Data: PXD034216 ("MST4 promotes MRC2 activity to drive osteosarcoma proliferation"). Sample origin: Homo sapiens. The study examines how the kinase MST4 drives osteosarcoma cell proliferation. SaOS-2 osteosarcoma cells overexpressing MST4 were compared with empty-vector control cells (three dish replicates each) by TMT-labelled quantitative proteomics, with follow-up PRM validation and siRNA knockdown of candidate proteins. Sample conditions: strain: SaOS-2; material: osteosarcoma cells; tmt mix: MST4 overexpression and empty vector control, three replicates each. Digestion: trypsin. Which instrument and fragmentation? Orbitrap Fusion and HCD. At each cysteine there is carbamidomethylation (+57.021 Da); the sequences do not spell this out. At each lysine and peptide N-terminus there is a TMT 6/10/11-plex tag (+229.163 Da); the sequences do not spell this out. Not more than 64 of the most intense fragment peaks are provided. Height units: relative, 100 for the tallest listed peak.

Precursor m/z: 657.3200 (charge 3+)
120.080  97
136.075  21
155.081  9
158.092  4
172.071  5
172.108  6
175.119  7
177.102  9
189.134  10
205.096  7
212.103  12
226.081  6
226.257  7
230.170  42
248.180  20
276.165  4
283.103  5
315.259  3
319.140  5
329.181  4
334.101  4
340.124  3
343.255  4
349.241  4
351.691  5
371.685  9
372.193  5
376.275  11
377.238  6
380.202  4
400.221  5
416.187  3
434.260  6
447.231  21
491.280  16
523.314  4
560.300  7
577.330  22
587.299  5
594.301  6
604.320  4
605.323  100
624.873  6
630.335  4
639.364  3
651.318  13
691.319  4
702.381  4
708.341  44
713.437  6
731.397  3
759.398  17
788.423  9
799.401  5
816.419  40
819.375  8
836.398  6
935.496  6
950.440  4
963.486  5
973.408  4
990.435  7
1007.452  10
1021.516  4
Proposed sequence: FGGNPGGFGNQGGFGNSR[Methyl]
Match confidence: 85%
Chemical formula: C83[13C]4H125N26[15N]O26
Calculated mass: 1968.9394 Da
Protein: TAR DNA-binding protein 43 (TARDBP, Q13148)
Residues: 276-293
Order not fixed by the main ion series: G15-N16
Explained peaks:
120.080  97 "imm(F)"
136.075  21 "unassigned"
155.081  9 "internal PG"
158.092  4 "unassigned"
172.071  5 "internal GN"
172.108  6 "y1-NH3"
175.119  7 "unassigned"
177.102  9 "internal GF-CO"
189.134  10 "y1"
205.096  7 "internal GF"
212.103  12 "internal NP"
226.081  6 "unassigned"
226.257  7 "unassigned"
230.170  42 "whole tag"
248.180  20 "unassigned"
276.165  4 "y2"
283.103  5 "unassigned"
315.259  3 "unassigned"
319.140  5 "internal FGN"
329.181  4 "unassigned"
334.101  4 "unassigned"
340.124  3 "unassigned"
343.255  4 "unassigned"
349.241  4 "a1"
351.691  5 "unassigned"
371.685  9 "unassigned"
372.193  5 "y3-H2O"
376.275  11 "unassigned"
377.238  6 "b1"
380.202  4 "unassigned"
400.221  5 "unassigned"
416.187  3 "unassigned"
434.260  6 "b2"
447.231  21 "y4"
491.280  16 "b3"
523.314  4 "unassigned"
560.300  7 "unassigned"
577.330  22 "a4"
587.299  5 "unassigned"
594.301  6 "y5"
604.320  4 "unassigned"
605.323  100 "b4"
624.873  6 "unassigned"
630.335  4 "unassigned"
639.364  3 "unassigned"
651.318  13 "y6"
691.319  4 "y7-NH3"
702.381  4 "b5"
708.341  44 "y7"
713.437  6 "unassigned"
731.397  3 "unassigned"
759.398  17 "b6"
788.423  9 "a7"
799.401  5 "unassigned"
816.419  40 "b7"
819.375  8 "y8-NH3"
836.398  6 "y8"
935.496  6 "a8"
950.440  4 "y9"
963.486  5 "b8"
973.408  4 "unassigned"
990.435  7 "y10-NH3"
1007.452  10 "unassigned"
1021.516  4 "unassigned"